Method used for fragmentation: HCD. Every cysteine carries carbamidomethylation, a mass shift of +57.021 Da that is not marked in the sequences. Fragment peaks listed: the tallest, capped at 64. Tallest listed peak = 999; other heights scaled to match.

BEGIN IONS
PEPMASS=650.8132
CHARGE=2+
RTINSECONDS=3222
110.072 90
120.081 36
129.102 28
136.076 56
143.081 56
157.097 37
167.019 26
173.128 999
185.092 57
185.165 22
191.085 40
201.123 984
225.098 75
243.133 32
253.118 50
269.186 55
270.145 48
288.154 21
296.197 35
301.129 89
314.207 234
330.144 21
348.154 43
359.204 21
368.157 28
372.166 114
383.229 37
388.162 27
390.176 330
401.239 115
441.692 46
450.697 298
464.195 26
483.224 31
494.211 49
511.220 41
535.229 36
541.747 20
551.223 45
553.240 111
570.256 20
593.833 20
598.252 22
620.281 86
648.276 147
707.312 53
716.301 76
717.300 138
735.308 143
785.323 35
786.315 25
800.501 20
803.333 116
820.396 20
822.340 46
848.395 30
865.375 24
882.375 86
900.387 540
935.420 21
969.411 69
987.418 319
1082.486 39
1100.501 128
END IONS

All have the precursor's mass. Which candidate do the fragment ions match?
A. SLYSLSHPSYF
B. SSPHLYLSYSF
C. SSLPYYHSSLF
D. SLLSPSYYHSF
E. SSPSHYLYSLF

D, that is, SLLSPSYYHSF. b and y ion matches: 2 for A, 1 for B, 3 for C, 13 for D and 2 for E.

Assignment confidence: 0.99
Fragment matches:
imm(H)	110.07
imm(F)	120.08
imm(Y)	136.08
int SP-CO	157.10
a2	173.13
int SP	185.09
b2	201.12
int HS	225.10
y2	253.12
b3-H2O	296.20
int YH	301.13
b3	314.21
int PSY-H2O	330.14
int PSY	348.15
y3-H2O	372.17
b4-H2O	383.23
int YHS	388.16
y3	390.18
b4	401.24
y7-H2O++	441.69
y7++	450.70
int YYH	464.20
y8++	494.21
int PSYY	511.22
y4-H2O	535.23
y9-H2O++	541.75
int SYYH	551.22
y4	553.24
int PSYYH	648.28
y5	716.30
int PSYYHS	735.31
y6-H2O	785.32
y6	803.33
y7-H2O	882.38
y7	900.39
y8-H2O	969.41
y8	987.42
y9-H2O	1082.49
y9	1100.50